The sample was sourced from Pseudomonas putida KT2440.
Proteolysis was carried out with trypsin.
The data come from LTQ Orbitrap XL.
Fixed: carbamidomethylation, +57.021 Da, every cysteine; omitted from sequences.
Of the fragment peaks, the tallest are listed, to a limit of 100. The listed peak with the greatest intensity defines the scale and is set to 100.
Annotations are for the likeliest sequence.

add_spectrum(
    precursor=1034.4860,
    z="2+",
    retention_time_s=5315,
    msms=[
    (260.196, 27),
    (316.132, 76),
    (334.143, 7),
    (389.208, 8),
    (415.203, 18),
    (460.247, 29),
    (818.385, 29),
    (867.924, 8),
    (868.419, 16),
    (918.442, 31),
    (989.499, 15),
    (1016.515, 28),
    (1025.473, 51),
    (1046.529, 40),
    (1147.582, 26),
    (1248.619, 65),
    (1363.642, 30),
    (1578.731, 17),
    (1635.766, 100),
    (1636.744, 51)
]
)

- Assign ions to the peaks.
  y2 (260.196), y8 (989.499), y9 (1046.529), y10 (1147.582), y11 (1248.619), y12 (1363.642), y14 (1578.731), y15 (1635.766), y15 2+ (818.385), y16 2+ (867.924), y17 2+ (918.442), b3 (334.143), b3-H2O (316.132), b4-H2O (415.203), precursor-H2O 2+ (1025.473), y16 2+ iso1 (868.419)

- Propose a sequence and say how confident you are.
  MTTVGSQDTTGPMTRDELK (near certain)